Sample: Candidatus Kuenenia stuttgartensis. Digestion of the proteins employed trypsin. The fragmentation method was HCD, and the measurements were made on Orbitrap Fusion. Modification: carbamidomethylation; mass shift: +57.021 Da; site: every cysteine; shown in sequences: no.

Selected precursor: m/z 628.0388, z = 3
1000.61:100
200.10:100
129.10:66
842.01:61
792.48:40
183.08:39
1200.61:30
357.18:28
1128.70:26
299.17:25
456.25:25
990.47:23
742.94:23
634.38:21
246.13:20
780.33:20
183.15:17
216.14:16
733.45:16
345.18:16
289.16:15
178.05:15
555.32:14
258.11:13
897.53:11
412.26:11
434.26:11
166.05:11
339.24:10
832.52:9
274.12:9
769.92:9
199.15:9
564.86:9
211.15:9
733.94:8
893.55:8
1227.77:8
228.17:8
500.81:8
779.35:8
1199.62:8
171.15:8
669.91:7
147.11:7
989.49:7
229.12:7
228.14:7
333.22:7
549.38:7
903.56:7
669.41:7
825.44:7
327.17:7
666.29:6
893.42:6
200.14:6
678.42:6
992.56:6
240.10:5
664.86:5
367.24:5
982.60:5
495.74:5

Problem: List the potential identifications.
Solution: AQVVEQVKPAVVSITSVK
Confidence in the match: near certain

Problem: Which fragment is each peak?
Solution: 147.11 y1 +K, 333.22 y3 +SV, 434.26 y4 +T, 634.38 y6 +SI, 733.45 y7 +V, 832.52 y8 +V, 903.56 y9 +A, 1000.61 y10 +P, 500.81 y10^2+, 1128.70 y11 +K, 564.86 y11^2+, 1227.77 y12 +V, 678.42 y13^2+ +Q, 742.94 y14^2+ +E, 792.48 y15^2+ +V, 842.01 y16^2+ +V, 200.10 b2 +AQ, 299.17 b3 +V, 129.10 y1-H2O, 228.17 y2-H2O, 982.60 y10-H2O, 669.41 y13-H2O^2+, 669.91 y13-NH3^2+, 733.94 y14-H2O^2+, 897.53 y17-NH3^2+, 183.08 b2-NH3, 171.15 int VV-CO, 199.15 int VV, 200.14 int QV-CO, 228.14 int QV, 229.12 int VE, 240.10 int EQ-H2O, 258.11 int EQ, 357.18 int VEQ, 367.24 int PAVV, 456.25 int QVVE

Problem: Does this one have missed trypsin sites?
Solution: No.

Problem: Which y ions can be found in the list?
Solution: y1, y3, y4, y6, y7, y8, y9, y10, y11, y12, y13, y14, y15 and y16.